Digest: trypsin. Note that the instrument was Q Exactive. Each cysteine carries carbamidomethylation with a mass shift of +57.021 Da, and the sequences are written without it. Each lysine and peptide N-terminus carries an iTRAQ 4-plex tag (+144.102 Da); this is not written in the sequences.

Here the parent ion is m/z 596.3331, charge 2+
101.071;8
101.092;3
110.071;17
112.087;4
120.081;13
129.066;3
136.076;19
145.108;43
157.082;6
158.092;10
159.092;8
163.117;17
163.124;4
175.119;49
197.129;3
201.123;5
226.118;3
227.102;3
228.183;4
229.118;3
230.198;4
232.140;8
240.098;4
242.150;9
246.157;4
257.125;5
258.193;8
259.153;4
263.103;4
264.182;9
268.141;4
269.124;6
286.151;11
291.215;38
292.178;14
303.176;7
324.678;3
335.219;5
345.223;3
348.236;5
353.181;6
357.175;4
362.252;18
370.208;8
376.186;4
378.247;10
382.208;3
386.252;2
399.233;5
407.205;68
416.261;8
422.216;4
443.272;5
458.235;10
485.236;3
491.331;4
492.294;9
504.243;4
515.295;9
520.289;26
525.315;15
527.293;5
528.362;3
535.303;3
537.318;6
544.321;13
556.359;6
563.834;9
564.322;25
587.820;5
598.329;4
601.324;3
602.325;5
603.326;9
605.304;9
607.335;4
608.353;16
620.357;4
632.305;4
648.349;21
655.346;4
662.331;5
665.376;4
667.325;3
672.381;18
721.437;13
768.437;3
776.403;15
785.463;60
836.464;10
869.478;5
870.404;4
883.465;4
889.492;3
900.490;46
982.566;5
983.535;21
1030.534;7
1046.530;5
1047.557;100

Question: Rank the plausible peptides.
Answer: FDLQQLQR
Conf.: 99%

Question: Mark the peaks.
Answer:
175.12: y1
303.18: y2
416.26: y3
544.32: y4
672.38: y5
785.46: y6
900.49: y7
292.18: b1
407.21: b2
520.29: b3
648.35: b4
776.40: b5
889.49: b6
158.09: y1-NH3
286.15: y2-NH3
399.23: y3-NH3
527.29: y4-NH3
655.35: y5-NH3
768.44: y6-NH3
883.47: y7-NH3
264.18: a1
492.29: a3
620.36: a4
587.82: precursor-NH3++
357.18: internal DLQ
370.21: internal LQQ
485.24: internal DLQQ
101.07: immonium Q
112.09: immonium R-NH3
120.08: immonium F
145.11: cleaved tag